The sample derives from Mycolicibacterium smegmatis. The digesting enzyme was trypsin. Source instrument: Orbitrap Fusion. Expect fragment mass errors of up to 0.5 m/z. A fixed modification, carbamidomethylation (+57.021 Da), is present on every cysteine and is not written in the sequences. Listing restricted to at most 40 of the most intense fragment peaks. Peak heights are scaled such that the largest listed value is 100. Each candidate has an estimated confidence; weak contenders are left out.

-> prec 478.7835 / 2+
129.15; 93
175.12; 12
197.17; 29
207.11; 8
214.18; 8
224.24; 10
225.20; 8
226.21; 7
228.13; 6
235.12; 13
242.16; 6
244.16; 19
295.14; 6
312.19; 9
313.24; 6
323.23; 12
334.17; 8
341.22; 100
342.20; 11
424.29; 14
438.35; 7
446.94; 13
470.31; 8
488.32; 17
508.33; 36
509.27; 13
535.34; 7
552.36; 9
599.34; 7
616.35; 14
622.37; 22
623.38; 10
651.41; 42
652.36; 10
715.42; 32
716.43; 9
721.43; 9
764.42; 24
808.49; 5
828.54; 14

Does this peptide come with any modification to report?
Yes, it has oxidation on M5.

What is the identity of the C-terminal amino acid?
Residue: lysine (K).

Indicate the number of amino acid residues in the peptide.
Length: 8 residues.

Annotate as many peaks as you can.
129.15 → y1-H2O
214.18 → a2
224.24 → b2-H2O
242.16 → b2
244.16 → y2
323.23 → b3-H2O or y3-H2O
341.22 → y3
488.32 → y4
616.35 → y5 or b5
715.42 → y6
716.43 → y6 iso1
828.54 → y7

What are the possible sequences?
KIVQM[+15.9949]PPK - 99%

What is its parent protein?
Propionyl-CoA carboxylase beta chain (MSMEG_1813, A0QTE7), residues 528 to 535.

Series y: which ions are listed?
y2, y3, y4, y6 and y7.

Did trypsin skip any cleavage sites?
1, on the C-terminal side of K1.